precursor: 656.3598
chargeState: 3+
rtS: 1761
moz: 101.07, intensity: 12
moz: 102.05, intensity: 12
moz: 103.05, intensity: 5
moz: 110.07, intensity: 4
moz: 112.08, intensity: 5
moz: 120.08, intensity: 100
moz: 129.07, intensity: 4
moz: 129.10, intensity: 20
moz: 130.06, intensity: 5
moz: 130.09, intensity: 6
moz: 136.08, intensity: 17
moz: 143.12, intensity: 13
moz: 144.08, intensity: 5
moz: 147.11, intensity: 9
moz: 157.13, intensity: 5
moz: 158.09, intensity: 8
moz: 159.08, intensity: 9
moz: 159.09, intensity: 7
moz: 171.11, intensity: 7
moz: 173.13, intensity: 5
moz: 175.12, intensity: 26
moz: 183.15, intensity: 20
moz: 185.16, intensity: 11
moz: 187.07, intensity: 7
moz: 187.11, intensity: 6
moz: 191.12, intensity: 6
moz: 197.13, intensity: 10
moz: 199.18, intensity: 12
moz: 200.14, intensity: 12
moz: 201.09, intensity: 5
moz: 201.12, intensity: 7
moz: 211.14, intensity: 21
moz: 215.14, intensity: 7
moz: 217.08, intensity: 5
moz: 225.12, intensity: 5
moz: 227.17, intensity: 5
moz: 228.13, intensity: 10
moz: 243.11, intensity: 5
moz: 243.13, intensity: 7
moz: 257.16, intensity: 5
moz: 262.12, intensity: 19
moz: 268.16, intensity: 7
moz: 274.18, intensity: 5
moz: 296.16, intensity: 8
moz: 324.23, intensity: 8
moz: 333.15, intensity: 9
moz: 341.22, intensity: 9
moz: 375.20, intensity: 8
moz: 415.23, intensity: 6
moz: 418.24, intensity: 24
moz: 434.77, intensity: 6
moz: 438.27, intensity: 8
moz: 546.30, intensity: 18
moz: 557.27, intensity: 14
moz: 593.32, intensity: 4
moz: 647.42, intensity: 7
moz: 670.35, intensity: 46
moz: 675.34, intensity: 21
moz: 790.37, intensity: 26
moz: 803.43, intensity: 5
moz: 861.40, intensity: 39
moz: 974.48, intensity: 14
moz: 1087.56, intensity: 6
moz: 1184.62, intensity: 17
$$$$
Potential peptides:
- [-17.0265]-QLAFNLLPLLADEQGSVR (prob. 50%)
- [-17.0265]-QLAFNLLPLIADEQGSVR (prob. 50%)
Measured neutral mass: 1966.058 Da
Peaks accounted for, taking the likeliest candidate: 175.12 (y1+); 274.18 (y2+); 418.24 (y4+); 546.30 (y5+); 675.34 (y6+); 790.37 (y7+); 861.40 (y8+); 974.48 (y9+); 1087.56 (y10+); 1184.62 (y11+); 225.12 (b2+); 296.16 (b3+); 557.27 (b5+); 670.35 (b6+); 158.09 (y1-NH3+); 257.16 (y2-NH3+); 197.13 (a2+); 268.16 (a3+); 159.08 (int(AD-CO)); 183.15 (int(LP-CO)); 187.07 (int(AD)); 187.11 (int(SV)); 199.18 (int(LL-CO)); 200.14 (int(NL-CO)); 211.14 (int(LP)); 227.17 (int(LL)); 228.13 (int(NL)); 262.12 (int(FN)); 324.23 (int(LLP)); 333.15 (int(AFN)); 341.22 (int(NLL)); 375.20 (int(FNL)); 438.27 (int(NLLP)); 101.07 (immonium Q); 102.05 (immonium E); 120.08 (immonium F)

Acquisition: Proteolysis was carried out with trypsin. The fragmentation method was HCD, and the measurements were made on Q Exactive HF.